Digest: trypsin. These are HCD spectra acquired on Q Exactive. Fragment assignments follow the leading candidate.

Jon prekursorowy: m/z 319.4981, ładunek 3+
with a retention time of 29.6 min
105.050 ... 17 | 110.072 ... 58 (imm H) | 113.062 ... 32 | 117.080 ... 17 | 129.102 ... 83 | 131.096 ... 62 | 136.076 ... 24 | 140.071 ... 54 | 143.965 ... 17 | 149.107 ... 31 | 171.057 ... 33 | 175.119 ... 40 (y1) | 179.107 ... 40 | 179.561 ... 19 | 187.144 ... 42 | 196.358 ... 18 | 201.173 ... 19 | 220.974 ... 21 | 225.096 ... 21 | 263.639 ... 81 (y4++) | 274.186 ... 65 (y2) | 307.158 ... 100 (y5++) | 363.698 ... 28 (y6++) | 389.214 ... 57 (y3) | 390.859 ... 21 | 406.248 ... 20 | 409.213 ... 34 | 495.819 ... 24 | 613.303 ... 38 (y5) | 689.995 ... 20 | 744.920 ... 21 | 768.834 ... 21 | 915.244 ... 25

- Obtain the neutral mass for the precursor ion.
  955.472 Da, i.e. (m/z − 1.00728) × 3.

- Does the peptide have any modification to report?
  The answer is no.

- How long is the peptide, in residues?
  A total of 8 residues.

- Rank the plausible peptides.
  ETLSHDVR (prob. 99%)

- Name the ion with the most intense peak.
  At m/z 307.158 the ion is y5++, which denotes the last 5 residues (SHDVR), charge 2+.

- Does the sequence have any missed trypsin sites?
  No site was missed.

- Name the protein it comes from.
  Nitrate reductase (Nia1;2, Q4LEW8), residues 648 to 655; the same sequence is also encoded elsewhere (other genes: 1).